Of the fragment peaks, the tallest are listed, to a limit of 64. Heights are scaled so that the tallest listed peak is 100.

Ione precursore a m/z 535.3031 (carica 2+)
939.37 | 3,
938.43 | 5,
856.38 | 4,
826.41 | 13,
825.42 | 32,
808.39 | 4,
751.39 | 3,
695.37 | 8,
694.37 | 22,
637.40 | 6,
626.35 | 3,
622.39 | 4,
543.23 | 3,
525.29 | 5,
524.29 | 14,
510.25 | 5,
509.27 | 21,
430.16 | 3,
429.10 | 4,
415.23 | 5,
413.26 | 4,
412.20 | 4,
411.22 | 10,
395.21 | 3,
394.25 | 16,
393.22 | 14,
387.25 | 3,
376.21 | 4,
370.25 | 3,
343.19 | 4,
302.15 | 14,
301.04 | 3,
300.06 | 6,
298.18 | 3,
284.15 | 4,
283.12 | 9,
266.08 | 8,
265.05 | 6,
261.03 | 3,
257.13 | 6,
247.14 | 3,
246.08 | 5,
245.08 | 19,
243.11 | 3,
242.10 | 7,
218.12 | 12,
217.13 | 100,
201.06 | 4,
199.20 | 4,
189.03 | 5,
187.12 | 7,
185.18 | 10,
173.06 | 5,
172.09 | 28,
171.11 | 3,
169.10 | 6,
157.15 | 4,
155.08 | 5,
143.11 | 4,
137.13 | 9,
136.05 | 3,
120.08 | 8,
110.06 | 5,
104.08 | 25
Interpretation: MIMGIIQQK(+8.01)
Estimated probability: 99%
Other possibilities: none in contention
Modifications: a heavy SILAC label on K9; Measured neutral mass: 1068.592 Da
Annotated peaks:
ion	m/z
a2	217.13
y7	825.42
y6	694.37
b2	245.08
y3-NH3	394.25
y4	524.29
y3-H2O	393.22
y7 isotope	826.41
y3	411.22
y2	283.12
y1-H2O	137.13
y6 isotope	695.37
y2-NH3	266.08
y5	637.40
b4-H2O	415.23
y4 isotope	525.29
y1	155.08
y8	938.43
y7-NH3	808.39
b3	376.21
y7++	413.26
y3 isotope	412.20
y8 isotope	939.37
y3-NH3 isotope	395.21

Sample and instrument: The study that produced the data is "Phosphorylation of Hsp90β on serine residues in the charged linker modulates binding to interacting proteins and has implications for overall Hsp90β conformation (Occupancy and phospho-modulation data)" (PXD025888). In terms of species, the sample is from Homo sapiens. Instrument = Orbitrap Fusion. Fragment tolerance: 0.5 m/z.